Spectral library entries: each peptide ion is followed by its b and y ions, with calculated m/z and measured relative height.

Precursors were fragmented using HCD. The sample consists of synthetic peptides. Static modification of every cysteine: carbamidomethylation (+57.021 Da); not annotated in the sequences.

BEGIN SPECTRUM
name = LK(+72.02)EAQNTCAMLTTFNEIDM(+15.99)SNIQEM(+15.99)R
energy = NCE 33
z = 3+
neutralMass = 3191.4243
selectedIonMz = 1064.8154
         Mass Intensity [%]         label
=========================================
       175.12         100.0            y1
       314.21          56.2            b2
       443.25          33.5            b3
       451.20          44.2            y3
       579.26          25.0            y4
       806.38          76.5            y6
      1088.49          20.5         y18++
      1155.48          26.4            y9
END SPECTRUM

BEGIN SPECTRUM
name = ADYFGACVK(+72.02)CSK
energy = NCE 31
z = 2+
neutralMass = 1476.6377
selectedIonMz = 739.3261
         Mass Intensity [%]         label
=========================================
       147.11          72.2            y1
       187.07          17.2            b2
       234.14          22.3            y2
       350.13         100.0            b3
       427.20           8.1          y6++
       491.23           1.2          y8++
       497.20          13.8            b4
       542.74           8.2          b9++
       554.22           7.4            b5
       693.36           5.5            y5
       981.45           0.8            y8
      1128.52          21.8            y9
      1291.58           1.2           y10
END SPECTRUM

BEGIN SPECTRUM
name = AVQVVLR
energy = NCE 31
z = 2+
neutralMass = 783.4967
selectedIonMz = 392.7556
         Mass Intensity [%]         label
=========================================
       171.11          32.2            b2
       175.12          33.2            y1
       243.67           0.2          y4++
       288.20          18.5            y2
       299.17          28.0            b3
       307.70           1.7          y5++
       387.27          32.6            y3
       398.24           2.5            b4
       486.34          50.5            y4
       497.31           0.4            b5
       610.39           0.9            b6
       614.40         100.0            y5
       713.47           2.4            y6
END SPECTRUM

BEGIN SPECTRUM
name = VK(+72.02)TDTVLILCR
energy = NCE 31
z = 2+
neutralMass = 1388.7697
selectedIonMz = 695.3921
         Mass Intensity [%]         label
=========================================
       175.12          18.6            y1
       300.19         100.0            b2
       335.15           0.9            y2
       401.24          18.4            b3
       415.24           4.9          b7++
       448.23           1.0            y3
       516.27           5.1            b4
       617.31           7.0            b5
       645.86           2.8         y10++
       716.38           6.5            b6
       874.52           0.3            y7
       942.55           0.1            b8
       989.54          53.0            y8
      1215.67           1.1           b10
END SPECTRUM

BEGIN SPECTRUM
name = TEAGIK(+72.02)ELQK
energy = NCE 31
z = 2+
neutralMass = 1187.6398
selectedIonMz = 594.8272
         Mass Intensity [%]         label
=========================================
       147.11          51.2            y1
       231.10         100.0            b2
       275.17          10.5            y2
       302.13          13.3            b3
       359.16           6.9            b4
       388.26          15.4            y3
       401.20           1.2          b7++
       415.75           1.4          y6++
       472.24           3.8            b5
       479.78           9.9          y8++
       517.30          15.4            y4
       672.36           1.2            b6
       717.41          44.7            y5
       801.40           1.5            b7
       830.50           8.2            y6
       887.52          49.2            y7
       958.56          82.9            y8
      1042.54           2.0            b9
      1087.60           3.5            y9
END SPECTRUM

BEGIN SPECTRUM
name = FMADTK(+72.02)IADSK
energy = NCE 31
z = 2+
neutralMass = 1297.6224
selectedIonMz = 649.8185
         Mass Intensity [%]         label
=========================================
       147.11         100.0            y1
       234.14          29.3            y2
       279.12          32.4            b2
       349.17          18.0            y3
       350.15           6.9            b3
       417.73           1.0          y7++
       420.21          21.8            y4
       440.22          16.4          b7++
       465.18           6.0            b4
       475.25           9.6          y8++
       533.29          13.8            y5
       733.41          16.4            y6
       766.34           5.2            b6
       834.46          20.9            y7
       879.43           0.4            b7
       949.48          13.4            y8
       950.47           4.9            b8
      1020.52          82.0            y9
      1151.56           9.1           y10
END SPECTRUM

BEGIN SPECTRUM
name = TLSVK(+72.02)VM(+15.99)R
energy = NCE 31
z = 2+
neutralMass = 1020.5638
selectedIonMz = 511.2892
         Mass Intensity [%]         label
=========================================
       175.12          58.6            y1
       215.14          59.4            b2
       302.17          14.3            b3
       311.17           8.5          y4++
       322.15           9.4            y2
       360.71           9.8          y5++
       401.24           1.1            b4
       404.22          10.5          y6++
       421.22          19.4            y3
       460.77           1.7          y7++
       601.36           2.0            b5
       621.34          31.3            y4
       720.41          16.5            y5
       807.44         100.0            y6
       920.52           1.7            y7
END SPECTRUM

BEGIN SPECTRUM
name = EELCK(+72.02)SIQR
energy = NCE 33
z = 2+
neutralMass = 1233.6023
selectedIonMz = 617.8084
         Mass Intensity [%]         label
=========================================
       175.12          70.0            y1
       259.09          44.7            b2
       303.18          29.8            y2
       372.18           3.8            b3
       416.26          20.1            y3
       503.29         100.0            y4
       703.41          88.4            y5
END SPECTRUM

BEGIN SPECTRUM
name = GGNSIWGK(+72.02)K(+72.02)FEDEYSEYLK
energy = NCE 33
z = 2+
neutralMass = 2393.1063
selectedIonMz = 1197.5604
         Mass Intensity [%]         label
=========================================
       147.11          60.4            y1
       260.20          58.7            y2
       316.13         100.0            b4
       423.26          45.3            y3
       429.21          26.8            b5
       639.33          59.4            y5
       802.40          40.0            y6
       931.44          43.5            y7
      1175.51          60.4            y9
      1322.58          68.3           y10
      1522.69          72.3           y11
      1722.81          32.0           y12
      1779.83          57.9           y13
END SPECTRUM

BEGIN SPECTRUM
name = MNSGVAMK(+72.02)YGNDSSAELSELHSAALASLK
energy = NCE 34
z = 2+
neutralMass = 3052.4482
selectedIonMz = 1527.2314
         Mass Intensity [%]         label
=========================================
       147.11          50.7            y1
       347.23         100.0            y3
       489.21          29.5            b5
       673.42          31.5            y7
END SPECTRUM